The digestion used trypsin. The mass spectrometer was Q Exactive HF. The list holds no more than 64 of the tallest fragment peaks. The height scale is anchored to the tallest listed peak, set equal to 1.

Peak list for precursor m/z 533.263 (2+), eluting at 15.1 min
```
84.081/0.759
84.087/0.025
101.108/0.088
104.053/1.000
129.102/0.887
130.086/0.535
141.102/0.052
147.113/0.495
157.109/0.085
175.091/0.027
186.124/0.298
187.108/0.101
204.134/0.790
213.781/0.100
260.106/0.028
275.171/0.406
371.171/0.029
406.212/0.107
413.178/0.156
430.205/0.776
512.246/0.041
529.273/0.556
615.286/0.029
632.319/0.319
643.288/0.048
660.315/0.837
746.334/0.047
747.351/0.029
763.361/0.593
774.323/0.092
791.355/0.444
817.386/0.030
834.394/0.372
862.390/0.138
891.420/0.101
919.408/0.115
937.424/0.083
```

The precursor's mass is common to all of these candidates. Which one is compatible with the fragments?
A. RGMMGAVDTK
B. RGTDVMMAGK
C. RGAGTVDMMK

RGTDVMMAGK (B).

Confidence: 99%
Labelled peaks: 84.081 is imm(K-NH3), 101.108 is imm(K), 104.053 is imm(M), 129.102 is y1-H2O, 130.086 is y1-NH3, 147.113 is y1, 186.124 is y2-H2O, 187.108 is y2-NH3, 204.134 is y2, 260.106 is int. MAG, 275.171 is y3, 406.212 is y4, 413.178 is b4-NH3, 430.205 is b4, 512.246 is b5-NH3, 529.273 is b5, 632.319 is a6, 643.288 is b6-NH3, 660.315 is b6, 763.361 is a7, 774.323 is b7-NH3, 791.355 is b7, 834.394 is a8, 862.390 is b8, 891.420 is a9, 919.408 is b9